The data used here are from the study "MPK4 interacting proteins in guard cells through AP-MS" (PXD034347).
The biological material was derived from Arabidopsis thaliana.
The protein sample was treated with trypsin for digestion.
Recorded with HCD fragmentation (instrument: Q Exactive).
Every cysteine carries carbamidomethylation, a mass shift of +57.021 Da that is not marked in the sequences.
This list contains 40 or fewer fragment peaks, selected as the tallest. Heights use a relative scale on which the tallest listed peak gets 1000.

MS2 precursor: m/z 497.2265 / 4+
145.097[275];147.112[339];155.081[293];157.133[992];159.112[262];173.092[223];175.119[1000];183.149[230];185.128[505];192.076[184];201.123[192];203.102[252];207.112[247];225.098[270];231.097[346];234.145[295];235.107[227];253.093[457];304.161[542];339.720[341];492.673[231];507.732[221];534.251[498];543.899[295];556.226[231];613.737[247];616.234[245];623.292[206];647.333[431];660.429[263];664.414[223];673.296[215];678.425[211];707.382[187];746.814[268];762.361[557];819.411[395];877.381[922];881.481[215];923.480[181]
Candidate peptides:
* IATAHDFESHDDITEER (99%)
Monoisotopic mass: 1984.8763 Da
Mass error: +0.3 ppm
Intensity explained: 61%
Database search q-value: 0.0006
Peak identities:
175.12	y1 +R
304.16	y2 +E
534.25	y4 +TE
647.33	y5 +I
762.36	y6 +D
877.38	y7 +D
507.73	y8++ +H
746.81	y12++
543.90	y13+++ +H
185.13	b2 +IA
157.13	a2
145.10	internal AT-CO
155.08	internal AT-H2O
173.09	internal AT
203.10	internal TE-CO
225.10	internal SH
231.10	internal TE
253.09	internal HD